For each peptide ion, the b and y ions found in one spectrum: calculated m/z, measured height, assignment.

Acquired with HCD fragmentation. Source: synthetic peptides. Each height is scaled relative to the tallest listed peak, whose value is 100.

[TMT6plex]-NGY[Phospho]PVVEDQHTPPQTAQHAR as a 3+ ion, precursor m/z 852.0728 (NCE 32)
[
m=175.119 h=5 y1+
m=344.213 h=2 b1+
m=454.738 h=4 y8++
m=503.265 h=46 y9++
m=553.789 h=3 y10++
m=622.318 h=3 y11++
m=644.264 h=13 b3+
m=686.347 h=3 y12++
m=724.824 h=28 b10++
m=743.861 h=5 y13++
m=775.348 h=26 b11++
m=808.382 h=4 y14++
m=840.385 h=15 b5+
m=908.470 h=9 y8+
m=939.454 h=12 b6+
m=1005.522 h=100 y9+
m=1068.496 h=7 b7+
m=1106.570 h=21 y10+
m=1183.523 h=14 b8+
m=1311.582 h=15 b9+
]

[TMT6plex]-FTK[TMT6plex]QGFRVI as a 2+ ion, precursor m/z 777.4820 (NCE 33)
[
m=377.239 h=25 b1+
m=387.271 h=6 y3+
m=478.286 h=8 b2+
m=534.340 h=5 y4+
m=538.843 h=8 y7++
m=584.350 h=7 b6++
m=589.366 h=8 y8++
m=591.361 h=12 y5+
m=662.401 h=100 b7++
m=711.935 h=35 b8++
m=719.420 h=15 y6+
m=835.544 h=10 b3+
m=963.603 h=11 b4+
m=1076.678 h=7 y7+
m=1167.693 h=5 b6+
m=1177.725 h=22 y8+
]

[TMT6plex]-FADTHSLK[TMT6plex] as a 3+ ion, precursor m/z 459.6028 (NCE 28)
[
m=357.229 h=16 y4++
m=376.276 h=52 y1+
m=377.239 h=3 b1+
m=401.208 h=33 b5++
m=407.753 h=46 y5++
m=444.724 h=38 b6++
m=448.276 h=5 b2+
m=489.360 h=54 y2+
m=500.785 h=1 y7++
m=501.266 h=6 b7++
m=563.303 h=100 b3+
m=576.392 h=100 y3+
m=664.350 h=49 b4+
m=713.451 h=2 y4+
m=801.409 h=1 b5+
]

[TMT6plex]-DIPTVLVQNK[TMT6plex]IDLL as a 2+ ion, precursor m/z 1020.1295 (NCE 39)
[
m=345.197 h=100 b1+
m=458.281 h=27 b2+
m=555.334 h=3 b3+
m=656.382 h=6 b4+
m=755.450 h=6 b5+
m=783.985 h=2 b10++
m=830.555 h=2 y5+
m=840.527 h=1 b11++
m=868.534 h=5 b6+
m=898.040 h=4 b12++
m=944.598 h=2 y6+
m=967.603 h=2 b7+
m=1072.656 h=2 y7+
m=1171.725 h=2 y8+
m=1284.809 h=1 y9+
m=1581.978 h=2 y12+
]

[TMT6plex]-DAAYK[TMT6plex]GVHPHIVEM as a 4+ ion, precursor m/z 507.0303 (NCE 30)
[
m=150.058 h=30 y1+
m=279.101 h=3 y2+
m=345.197 h=2 b1+
m=434.252 h=7 b8+++
m=466.603 h=3 b9+++
m=487.271 h=2 b3+
m=504.300 h=2 b5++
m=512.289 h=100 b10+++
m=532.811 h=6 b6++
m=549.984 h=54 b11+++
m=582.345 h=12 b7++
m=583.007 h=31 b12+++
m=626.021 h=26 b13+++
m=650.874 h=27 b8++
m=767.930 h=1 b10++
]

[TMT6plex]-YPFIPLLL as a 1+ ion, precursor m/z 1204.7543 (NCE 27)
[
m=245.186 h=1 y2+
m=393.234 h=26 b1+
m=455.323 h=16 y4+
m=490.286 h=2 b2+
m=568.407 h=1 y5+
m=637.355 h=21 b3+
m=750.439 h=100 b4+
m=812.528 h=11 y7+
m=847.492 h=2 b5+
m=960.576 h=9 b6+
m=1073.660 h=12 b7+
]

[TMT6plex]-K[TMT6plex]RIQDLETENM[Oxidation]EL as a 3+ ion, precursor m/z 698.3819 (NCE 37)
[
m=132.102 h=9 y1+
m=372.268 h=5 b2++
m=408.180 h=2 y3+
m=428.810 h=2 b3++
m=492.840 h=6 b4++
m=550.353 h=74 b5++
m=587.428 h=2 b1+
m=606.895 h=10 b6++
m=671.416 h=54 b7++
m=721.940 h=28 b8++
m=786.461 h=81 b9++
m=843.483 h=100 b10++
]

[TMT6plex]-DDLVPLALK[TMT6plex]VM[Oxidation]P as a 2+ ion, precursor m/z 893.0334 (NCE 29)
[
m=345.197 h=17 b1+
m=460.224 h=50 b2+
m=573.308 h=42 b3+
m=672.377 h=100 b4+
m=712.450 h=33 b9++
m=761.984 h=50 b10++
m=835.502 h=42 b11++
m=1113.690 h=33 y8+
]

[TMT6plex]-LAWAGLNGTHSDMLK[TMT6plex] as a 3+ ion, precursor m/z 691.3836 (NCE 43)
[
m=343.254 h=53 b1+
m=376.276 h=77 y1+
m=414.291 h=86 b2+
m=480.263 h=12 y6++
m=489.360 h=47 y2+
m=600.371 h=53 b3+
m=620.400 h=59 y3+
m=671.408 h=49 b4+
m=726.875 h=11 b12++
m=728.429 h=100 b5+
m=735.427 h=34 y4+
m=822.459 h=77 y5+
m=841.513 h=36 b6+
m=865.448 h=6 y14++
m=955.556 h=19 b7+
m=959.518 h=19 y6+
m=1113.625 h=14 b9+
]

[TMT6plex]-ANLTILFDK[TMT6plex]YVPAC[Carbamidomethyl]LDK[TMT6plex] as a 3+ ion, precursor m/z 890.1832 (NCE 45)
[
m=301.207 h=49 b1+
m=376.276 h=100 y1+
m=415.250 h=71 b2+
m=491.303 h=20 y2+
m=528.334 h=45 b3+
m=604.387 h=13 y3+
m=629.382 h=86 b4+
m=737.955 h=14 b9++
m=742.466 h=46 b5+
m=764.417 h=17 y4+
m=819.487 h=7 b10++
m=835.455 h=12 y5+
m=855.550 h=31 b6+
m=932.507 h=62 y6+
m=1002.619 h=9 b7+
m=1031.576 h=8 y7+
m=1117.646 h=32 b8+
]